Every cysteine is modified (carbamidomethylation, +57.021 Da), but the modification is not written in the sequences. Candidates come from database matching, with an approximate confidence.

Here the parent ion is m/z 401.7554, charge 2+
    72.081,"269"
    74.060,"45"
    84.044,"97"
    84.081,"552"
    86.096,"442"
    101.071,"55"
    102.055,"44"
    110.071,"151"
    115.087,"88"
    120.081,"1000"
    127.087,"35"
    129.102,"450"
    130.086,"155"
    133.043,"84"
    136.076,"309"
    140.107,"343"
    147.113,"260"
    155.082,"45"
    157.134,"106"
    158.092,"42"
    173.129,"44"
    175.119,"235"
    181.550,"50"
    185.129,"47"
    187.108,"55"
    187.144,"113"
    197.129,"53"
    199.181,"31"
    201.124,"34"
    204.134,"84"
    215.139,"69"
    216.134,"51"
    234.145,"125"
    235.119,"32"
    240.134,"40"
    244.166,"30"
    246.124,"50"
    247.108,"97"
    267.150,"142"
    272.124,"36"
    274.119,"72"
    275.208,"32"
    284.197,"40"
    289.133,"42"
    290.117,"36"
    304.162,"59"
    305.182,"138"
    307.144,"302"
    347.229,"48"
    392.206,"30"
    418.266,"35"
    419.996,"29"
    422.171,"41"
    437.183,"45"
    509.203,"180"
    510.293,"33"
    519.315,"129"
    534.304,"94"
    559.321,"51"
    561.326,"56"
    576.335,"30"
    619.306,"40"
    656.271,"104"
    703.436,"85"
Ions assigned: y1 147.113; y2 204.134; y3 305.182; y4 418.266; y5 519.315; y6 703.436; b2 284.197; y1-H2O 129.102; y1-NH3 130.086; y2-NH3 187.108; y4-NH3²⁺ 201.124; imm. V 72.081; imm. T 74.060; imm. K-NH3 84.081; imm. L/I 86.096
Proposed sequence: VK[Propionyl]TLTGK
Conf.: very likely
Chemical formula: C36H67N9O11
Calculated mass: 801.4960 Da
Precursor error: +0.3 ppm
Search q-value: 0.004
Precursor neutral mass: 801.496 Da

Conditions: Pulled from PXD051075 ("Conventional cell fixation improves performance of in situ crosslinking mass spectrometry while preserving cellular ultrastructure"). The study covers Escherichia coli and Homo sapiens. Recorded for this sample: strain: A549; material: cells; treatment: 4% formaldehyde fixation; dose: 1 mM labeling reagent; time: 30 min labeling; medium: Ham's F-12K with 10% FBS. The protease used was trypsin. The fragmentation method was HCD, and the measurements were made on Orbitrap Eclipse.